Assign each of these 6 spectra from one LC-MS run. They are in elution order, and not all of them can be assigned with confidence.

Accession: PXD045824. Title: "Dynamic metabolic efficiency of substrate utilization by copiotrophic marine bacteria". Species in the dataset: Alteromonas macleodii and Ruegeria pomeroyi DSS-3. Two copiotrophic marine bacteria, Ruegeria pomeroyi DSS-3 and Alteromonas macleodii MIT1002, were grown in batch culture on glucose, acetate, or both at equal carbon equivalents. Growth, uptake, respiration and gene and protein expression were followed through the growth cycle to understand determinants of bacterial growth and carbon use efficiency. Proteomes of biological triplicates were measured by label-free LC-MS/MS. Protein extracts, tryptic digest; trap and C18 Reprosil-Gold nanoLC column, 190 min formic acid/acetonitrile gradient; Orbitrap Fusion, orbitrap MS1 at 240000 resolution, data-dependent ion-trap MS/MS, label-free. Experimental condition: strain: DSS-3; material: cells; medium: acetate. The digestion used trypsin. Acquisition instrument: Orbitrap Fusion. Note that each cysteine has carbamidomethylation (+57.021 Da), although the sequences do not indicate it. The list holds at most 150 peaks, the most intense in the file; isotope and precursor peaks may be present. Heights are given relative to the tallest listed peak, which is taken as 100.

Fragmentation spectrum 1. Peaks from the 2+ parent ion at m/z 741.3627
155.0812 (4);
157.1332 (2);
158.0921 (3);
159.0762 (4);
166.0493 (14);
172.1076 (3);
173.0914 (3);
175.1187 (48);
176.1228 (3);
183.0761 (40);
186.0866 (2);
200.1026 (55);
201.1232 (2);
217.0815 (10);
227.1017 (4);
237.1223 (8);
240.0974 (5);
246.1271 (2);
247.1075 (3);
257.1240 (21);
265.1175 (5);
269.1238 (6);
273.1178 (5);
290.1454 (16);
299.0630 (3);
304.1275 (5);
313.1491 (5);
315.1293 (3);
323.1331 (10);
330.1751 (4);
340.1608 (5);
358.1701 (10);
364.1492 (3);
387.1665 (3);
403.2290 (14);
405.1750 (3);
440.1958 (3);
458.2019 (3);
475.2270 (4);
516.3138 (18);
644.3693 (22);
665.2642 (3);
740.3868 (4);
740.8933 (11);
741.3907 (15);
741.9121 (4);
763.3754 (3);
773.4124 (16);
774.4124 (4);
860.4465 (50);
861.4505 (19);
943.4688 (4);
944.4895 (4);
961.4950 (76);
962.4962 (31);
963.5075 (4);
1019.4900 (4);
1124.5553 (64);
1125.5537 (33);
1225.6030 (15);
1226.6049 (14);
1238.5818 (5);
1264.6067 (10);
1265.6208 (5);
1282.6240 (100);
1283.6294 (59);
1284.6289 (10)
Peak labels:
175.1187 → y1
290.1454 → y2
403.2290 → y3
516.3138 → y4
644.3693 → y5
773.4124 → y6
860.4465 → y7
961.4950 → y8
1124.5553 → y9
1225.6030 → y10
1282.6240 → y11
200.1026 → b2
257.1240 → b3
358.1701 → b4
158.0921 → y1-NH3
273.1178 → y2-NH3
1264.6067 → y11-H2O
183.0761 → b2-NH3
240.0974 → b3-NH3
340.1608 → b4-H2O
172.1076 → a2
330.1751 → a4
159.0762 → internal GT
186.0866 → internal QG
217.0815 → internal SE
237.1223 → internal TY-CO
247.1075 → internal TY-H2O
265.1175 → internal TY
176.1228 → y1 M+1
774.4124 → y6 M+1
861.4505 → y7 M+1
962.4962 → y8 M+1
963.5075 → y8 M+2
1125.5537 → y9 M+1
1226.6049 → y10 M+1
1265.6208 → y11-H2O M+1
1283.6294 → y11 M+1
1284.6289 → y11 M+2
Matches:
- AQGTYTSEQLLDR - confident

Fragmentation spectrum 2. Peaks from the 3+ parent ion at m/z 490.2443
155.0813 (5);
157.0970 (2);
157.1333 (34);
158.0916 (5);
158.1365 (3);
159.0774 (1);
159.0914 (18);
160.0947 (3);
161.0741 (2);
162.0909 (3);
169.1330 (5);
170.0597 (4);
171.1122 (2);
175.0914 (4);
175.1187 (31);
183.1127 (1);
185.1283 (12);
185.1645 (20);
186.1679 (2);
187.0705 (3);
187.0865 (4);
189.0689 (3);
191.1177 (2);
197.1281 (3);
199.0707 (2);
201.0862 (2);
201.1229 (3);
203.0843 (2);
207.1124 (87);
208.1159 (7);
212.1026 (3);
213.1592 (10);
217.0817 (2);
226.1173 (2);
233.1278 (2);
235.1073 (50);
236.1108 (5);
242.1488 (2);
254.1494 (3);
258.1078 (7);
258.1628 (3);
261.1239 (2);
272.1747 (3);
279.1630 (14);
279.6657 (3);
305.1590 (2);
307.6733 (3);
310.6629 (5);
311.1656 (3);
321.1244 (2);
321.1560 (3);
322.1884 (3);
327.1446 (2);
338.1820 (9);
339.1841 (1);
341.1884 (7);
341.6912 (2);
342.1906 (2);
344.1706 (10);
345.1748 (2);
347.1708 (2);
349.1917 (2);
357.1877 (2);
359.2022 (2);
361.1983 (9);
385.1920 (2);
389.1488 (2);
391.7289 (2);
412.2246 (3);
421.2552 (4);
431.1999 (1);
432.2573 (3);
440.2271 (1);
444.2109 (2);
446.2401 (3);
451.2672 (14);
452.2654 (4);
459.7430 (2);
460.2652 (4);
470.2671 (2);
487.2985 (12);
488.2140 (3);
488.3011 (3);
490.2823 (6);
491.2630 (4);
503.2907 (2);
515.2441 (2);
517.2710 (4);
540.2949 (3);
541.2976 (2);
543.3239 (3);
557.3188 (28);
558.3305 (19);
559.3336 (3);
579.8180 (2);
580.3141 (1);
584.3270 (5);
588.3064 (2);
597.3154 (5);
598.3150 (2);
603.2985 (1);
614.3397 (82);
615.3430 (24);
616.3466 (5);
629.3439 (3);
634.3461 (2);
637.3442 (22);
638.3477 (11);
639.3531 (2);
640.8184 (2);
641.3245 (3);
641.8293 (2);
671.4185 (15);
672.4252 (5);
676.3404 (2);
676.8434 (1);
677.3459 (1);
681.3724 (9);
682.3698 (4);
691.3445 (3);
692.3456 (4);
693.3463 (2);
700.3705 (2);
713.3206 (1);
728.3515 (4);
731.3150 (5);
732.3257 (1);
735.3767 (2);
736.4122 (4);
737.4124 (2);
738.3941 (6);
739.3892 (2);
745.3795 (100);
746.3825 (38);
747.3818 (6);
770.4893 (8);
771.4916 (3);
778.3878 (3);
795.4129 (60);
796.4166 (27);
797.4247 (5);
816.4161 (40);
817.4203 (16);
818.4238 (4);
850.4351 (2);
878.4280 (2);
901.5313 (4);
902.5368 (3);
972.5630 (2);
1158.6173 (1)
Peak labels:
175.1187 → y1
338.1820 → y2
451.2672 → y3
637.3442 → y4
736.4122 → y5
676.3404 → y11^2+
187.0865 → b3^2+
444.2109 → b4
515.2441 → b5
731.3150 → b7
158.0916 → y1-NH3
321.1560 → y2-NH3
310.6629 → y4-NH3^2+
603.2985 → y10-H2O^2+
226.1173 → b2-H2O
713.3206 → b7-H2O
159.0914 → Imm-W
160.0947 → Imm-W M+1
311.1656 → y4-NH3^2+ M+1
339.1841 → y2 M+1
638.3477 → y4 M+1
639.3531 → y4 M+2
676.8434 → y11^2+ M+1
677.3459 → y11^2+ M+2
737.4124 → y5 M+1
Matches:
- DKEAASEVWLYR picked at isotope +2 - leaning

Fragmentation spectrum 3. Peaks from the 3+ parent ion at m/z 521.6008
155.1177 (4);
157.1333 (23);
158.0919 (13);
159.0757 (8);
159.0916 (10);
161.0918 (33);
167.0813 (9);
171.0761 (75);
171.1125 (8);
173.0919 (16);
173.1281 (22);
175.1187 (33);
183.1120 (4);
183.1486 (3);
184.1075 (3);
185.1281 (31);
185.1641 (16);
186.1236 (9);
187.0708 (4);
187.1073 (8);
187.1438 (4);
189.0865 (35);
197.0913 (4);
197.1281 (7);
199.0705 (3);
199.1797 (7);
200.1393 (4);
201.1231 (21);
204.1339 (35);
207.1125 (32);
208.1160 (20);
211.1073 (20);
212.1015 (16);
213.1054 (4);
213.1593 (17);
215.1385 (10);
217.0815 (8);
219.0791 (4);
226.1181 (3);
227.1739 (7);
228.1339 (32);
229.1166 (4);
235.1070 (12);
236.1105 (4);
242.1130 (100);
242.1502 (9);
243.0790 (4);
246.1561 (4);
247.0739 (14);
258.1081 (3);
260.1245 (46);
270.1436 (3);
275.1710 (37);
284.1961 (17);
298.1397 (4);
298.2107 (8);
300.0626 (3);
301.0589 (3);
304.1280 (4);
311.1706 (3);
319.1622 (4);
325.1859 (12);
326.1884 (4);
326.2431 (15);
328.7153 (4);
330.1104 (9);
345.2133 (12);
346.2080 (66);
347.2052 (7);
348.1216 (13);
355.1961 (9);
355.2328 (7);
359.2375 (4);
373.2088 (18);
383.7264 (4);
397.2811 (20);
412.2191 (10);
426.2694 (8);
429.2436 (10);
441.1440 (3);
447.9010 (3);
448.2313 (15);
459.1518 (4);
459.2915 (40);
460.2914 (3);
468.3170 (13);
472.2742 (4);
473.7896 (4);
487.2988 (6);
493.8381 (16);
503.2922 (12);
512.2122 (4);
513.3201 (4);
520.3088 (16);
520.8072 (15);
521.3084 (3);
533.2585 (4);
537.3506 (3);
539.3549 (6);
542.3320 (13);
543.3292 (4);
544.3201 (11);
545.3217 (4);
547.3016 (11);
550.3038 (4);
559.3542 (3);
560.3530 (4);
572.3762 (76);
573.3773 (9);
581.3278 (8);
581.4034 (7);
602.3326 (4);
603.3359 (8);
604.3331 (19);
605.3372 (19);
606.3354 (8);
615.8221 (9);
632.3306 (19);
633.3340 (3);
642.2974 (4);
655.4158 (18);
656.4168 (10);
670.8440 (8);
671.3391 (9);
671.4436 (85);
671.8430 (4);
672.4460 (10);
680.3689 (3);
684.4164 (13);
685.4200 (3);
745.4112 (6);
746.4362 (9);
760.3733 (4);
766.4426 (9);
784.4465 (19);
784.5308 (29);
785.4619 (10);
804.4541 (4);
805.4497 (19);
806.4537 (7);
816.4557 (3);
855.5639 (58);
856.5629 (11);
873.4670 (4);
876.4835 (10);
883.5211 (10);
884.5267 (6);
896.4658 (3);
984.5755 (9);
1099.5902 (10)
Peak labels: -
Matches: no reliable match

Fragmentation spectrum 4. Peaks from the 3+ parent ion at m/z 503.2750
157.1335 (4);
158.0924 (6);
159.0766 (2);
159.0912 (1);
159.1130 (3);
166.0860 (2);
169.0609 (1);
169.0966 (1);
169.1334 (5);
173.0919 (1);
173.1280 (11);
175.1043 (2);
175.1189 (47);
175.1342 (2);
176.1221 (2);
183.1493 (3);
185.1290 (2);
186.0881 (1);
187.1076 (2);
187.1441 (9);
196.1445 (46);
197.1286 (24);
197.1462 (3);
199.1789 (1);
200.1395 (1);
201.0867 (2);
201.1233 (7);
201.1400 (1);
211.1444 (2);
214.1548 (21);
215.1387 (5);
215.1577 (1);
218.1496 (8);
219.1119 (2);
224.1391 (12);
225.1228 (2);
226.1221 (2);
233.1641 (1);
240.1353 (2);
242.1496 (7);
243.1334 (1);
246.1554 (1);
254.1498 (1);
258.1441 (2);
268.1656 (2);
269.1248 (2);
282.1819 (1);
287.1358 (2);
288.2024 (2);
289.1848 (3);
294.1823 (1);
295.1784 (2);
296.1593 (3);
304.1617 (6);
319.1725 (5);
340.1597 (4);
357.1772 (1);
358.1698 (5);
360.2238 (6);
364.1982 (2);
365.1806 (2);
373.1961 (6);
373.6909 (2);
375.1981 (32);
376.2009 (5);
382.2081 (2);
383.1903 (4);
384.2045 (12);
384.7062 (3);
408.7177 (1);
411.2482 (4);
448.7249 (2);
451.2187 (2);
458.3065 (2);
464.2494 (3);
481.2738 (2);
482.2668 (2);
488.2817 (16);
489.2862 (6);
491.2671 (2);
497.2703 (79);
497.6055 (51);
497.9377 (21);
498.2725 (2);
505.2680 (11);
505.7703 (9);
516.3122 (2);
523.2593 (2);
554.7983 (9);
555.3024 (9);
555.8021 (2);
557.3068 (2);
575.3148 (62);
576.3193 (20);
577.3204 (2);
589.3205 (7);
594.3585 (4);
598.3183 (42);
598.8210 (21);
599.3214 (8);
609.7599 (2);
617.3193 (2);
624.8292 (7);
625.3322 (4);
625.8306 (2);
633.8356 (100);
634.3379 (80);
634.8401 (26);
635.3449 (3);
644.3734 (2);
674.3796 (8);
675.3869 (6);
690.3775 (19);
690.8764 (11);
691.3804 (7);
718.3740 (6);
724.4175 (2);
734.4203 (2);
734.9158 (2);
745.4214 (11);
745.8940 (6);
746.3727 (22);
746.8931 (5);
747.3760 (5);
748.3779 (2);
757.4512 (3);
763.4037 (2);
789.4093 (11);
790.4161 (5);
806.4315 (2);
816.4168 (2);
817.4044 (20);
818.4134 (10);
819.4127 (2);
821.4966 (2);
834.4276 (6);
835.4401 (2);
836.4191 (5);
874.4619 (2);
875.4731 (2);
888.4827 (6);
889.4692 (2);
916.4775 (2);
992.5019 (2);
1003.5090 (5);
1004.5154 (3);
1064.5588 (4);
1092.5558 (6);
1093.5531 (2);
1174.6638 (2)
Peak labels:
175.1189 → y1
304.1617 → y2
375.1981 → y3
488.2817 → y4
575.3148 → y5
674.3796 → y6
745.4214 → y7
448.7249 → y8^2+
505.2680 → y9^2+
554.7983 → y10^2+
598.3183 → y11^2+
633.8356 → y12^2+
690.3775 → y13^2+
242.1496 → b2
834.4276 → b8
158.0924 → y1-NH3
287.1358 → y2-NH3
358.1698 → y3-NH3
557.3068 → y5-H2O
992.5019 → y9-NH3
624.8292 → y12-H2O^2+
224.1391 → b2-H2O
225.1228 → b2-NH3
295.1784 → b3-H2O
296.1593 → b3-NH3
382.2081 → b4-H2O
383.1903 → b4-NH3
481.2738 → b5-H2O
594.3585 → b6-H2O
746.3727 → b7-NH3
816.4168 → b8-H2O
817.4044 → b8-NH3
916.4775 → b9-NH3
1003.5090 → b10-NH3
214.1548 → a2
806.4315 → a8
497.2703 → precursor-H2O^3+
157.1335 → internal LA-CO
159.0766 → internal AS
159.1130 → internal SV-CO
169.0966 → internal SV-H2O
173.0919 → internal AE-CO
173.1280 → internal SL-CO
185.1290 → internal LA
187.1076 → internal SV
201.0867 → internal AE
201.1233 → internal SL
240.1353 → internal ASV-H2O
258.1441 → internal ASV
451.2187 → internal SVLE[+21.9819]
176.1221 → y1 M+1
215.1577 → a2 M+1
376.2009 → y3 M+1
489.2862 → y4 M+1
497.6055 → precursor-H2O^3+ M+1
497.9377 → precursor-H2O^3+ M+2
498.2725 → precursor-H2O^3+ M+3
505.7703 → y9^2+ M+1
555.3024 → y10^2+ M+1
555.8021 → y10^2+ M+2
576.3193 → y5 M+1
577.3204 → y5 M+2
598.8210 → y11^2+ M+1
599.3214 → y11^2+ M+2
625.3322 → y12-H2O^2+ M+1
625.8306 → y12-H2O^2+ M+2
634.3379 → y12^2+ M+1
634.8401 → y12^2+ M+2
635.3449 → y12^2+ M+3
675.3869 → y6 M+1
690.8764 → y13^2+ M+1
691.3804 → y13^2+ M+2
747.3760 → b7-NH3 M+1
748.3779 → b7-NH3 M+2
818.4134 → b8-NH3 M+1
819.4127 → b8-NH3 M+2
1004.5154 → b10-NH3 M+1
Matches:
- QLASVLEAVSLAER and a sodium ion in place of a proton (+21.982 Da), position not fixed by the fragments - fairly confident

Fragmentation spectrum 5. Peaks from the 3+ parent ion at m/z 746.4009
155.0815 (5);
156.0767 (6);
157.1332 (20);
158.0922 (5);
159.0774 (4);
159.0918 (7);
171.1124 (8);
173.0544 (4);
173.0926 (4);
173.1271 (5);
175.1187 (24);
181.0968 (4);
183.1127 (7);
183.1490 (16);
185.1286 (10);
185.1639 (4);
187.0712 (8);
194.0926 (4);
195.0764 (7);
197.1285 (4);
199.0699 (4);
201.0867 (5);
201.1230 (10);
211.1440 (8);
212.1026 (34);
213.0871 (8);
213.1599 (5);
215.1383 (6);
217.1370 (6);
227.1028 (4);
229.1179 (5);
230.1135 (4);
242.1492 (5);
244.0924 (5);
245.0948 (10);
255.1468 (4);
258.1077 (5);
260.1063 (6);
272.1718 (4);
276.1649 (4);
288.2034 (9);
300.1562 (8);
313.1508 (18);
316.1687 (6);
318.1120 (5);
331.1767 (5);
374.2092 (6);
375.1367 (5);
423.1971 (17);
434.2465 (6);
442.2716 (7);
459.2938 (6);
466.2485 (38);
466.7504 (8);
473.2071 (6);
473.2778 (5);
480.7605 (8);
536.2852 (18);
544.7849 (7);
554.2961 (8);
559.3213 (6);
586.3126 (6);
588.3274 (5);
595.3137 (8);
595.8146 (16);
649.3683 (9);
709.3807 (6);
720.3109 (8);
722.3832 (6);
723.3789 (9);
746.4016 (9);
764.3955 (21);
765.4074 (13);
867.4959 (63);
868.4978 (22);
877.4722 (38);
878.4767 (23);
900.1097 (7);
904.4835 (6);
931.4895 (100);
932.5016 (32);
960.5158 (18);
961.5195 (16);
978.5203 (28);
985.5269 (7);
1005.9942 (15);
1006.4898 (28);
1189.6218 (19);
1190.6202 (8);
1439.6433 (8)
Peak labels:
459.2938 → y4
931.4895 → y8
466.2485 → y8^2+
173.0544 → b2
423.1971 → b4
212.1026 → b4^2+
536.2852 → b5
649.3683 → b6
764.3955 → b7
877.4722 → b8
978.5203 → b9
442.2716 → y4-NH3
867.4959 → y8-CH4SO
434.2465 → y8-CH4SO^2+
960.5158 → b9-H2O
480.7605 → b9-H2O^2+
544.7849 → b10-H2O^2+
1189.6218 → b11-H2O
595.3137 → b11-H2O^2+
595.8146 → b11-NH3^2+
746.4016 → precursor^3+
157.1332 → internal AL-CO
171.1124 → internal GI
173.1271 → internal TV-CO
183.1127 → internal TV-H2O
185.1286 → internal AL
197.1285 → internal VP
201.1230 → internal TV
215.1383 → internal LT
229.1179 → internal LD
230.1135 → internal TQ
244.0924 → internal DQ
245.0948 → internal PM[+15.9949]
473.2071 → internal PM[+15.9949]LD
466.7504 → y8^2+ M+1
868.4978 → y8-CH4SO M+1
878.4767 → b8 M+1
961.5195 → b9-H2O M+1
1190.6202 → b11-H2O M+1
Matches:
- N[+0.9840]GIHILDLTQTVPM[+15.9949]LDQALK - fairly confident

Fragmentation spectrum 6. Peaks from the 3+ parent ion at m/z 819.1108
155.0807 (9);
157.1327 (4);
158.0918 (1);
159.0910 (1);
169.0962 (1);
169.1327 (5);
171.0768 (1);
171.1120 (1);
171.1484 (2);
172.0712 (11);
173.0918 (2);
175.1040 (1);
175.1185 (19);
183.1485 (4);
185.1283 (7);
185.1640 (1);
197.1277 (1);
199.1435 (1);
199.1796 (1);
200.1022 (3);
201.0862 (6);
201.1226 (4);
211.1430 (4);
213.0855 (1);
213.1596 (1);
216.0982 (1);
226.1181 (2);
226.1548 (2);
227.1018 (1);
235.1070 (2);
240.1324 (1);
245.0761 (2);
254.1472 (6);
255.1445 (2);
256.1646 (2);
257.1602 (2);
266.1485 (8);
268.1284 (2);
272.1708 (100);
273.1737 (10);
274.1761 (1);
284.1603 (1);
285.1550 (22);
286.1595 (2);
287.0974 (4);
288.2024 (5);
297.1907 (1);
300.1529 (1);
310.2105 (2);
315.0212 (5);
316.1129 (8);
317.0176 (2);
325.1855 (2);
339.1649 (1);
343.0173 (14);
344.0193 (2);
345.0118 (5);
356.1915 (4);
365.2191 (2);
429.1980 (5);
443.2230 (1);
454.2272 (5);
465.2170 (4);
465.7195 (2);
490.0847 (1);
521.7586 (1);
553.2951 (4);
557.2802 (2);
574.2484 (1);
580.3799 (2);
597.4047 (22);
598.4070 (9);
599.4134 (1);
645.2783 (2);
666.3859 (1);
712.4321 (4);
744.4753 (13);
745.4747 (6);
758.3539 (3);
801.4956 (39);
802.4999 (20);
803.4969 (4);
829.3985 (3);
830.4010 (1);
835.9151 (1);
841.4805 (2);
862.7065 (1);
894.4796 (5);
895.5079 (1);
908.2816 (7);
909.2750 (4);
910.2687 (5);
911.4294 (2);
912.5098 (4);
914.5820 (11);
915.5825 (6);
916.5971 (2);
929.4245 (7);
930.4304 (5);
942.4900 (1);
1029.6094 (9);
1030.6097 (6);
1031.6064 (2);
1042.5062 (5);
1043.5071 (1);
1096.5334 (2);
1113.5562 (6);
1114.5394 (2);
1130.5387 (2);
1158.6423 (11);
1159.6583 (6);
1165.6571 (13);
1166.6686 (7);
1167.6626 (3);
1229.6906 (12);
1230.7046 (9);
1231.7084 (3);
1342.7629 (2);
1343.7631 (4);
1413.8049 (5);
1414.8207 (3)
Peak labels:
175.1185 → y1
288.2024 → y2
597.4047 → y5
744.4753 → y6
801.4956 → y7
914.5820 → y8
1029.6094 → y9
1158.6423 → y10
1229.6906 → y11
1342.7629 → y12
1413.8049 → y13
172.0712 → b2
285.1550 → b3
356.1915 → b4
443.2230 → b5
929.4245 → b10
1042.5062 → b11
1113.5562 → b12
158.0918 → y1-NH3
580.3799 → y5-NH3
268.1284 → b3-NH3
339.1649 → b4-NH3
911.4294 → b10-H2O
1096.5334 → b12-NH3
257.1602 → a3
157.1327 → internal IA-CO
171.1120 → internal GI
173.0918 → internal AE-CO
183.1485 → internal PL-CO
185.1283 → internal IA
185.1640 → internal LV-CO
200.1022 → internal AQ
201.0862 → internal AE
211.1430 → internal PL
213.1596 → internal LV
245.0761 → internal ED
256.1646 → internal ALA
310.2105 → internal PLV
316.1129 → internal AED
429.1980 → internal IAED
286.1595 → b3 M+1
598.4070 → y5 M+1
599.4134 → y5 M+2
745.4747 → y6 M+1
802.4999 → y7 M+1
803.4969 → y7 M+2
915.5825 → y8 M+1
930.4304 → b10 M+1
1030.6097 → y9 M+1
1031.6064 → y9 M+2
1043.5071 → b11 M+1
1230.7046 → y11 M+1
1231.7084 → y11 M+2
Matches:
- NGIASTDAQALAIAEDIGFPLVIR - confident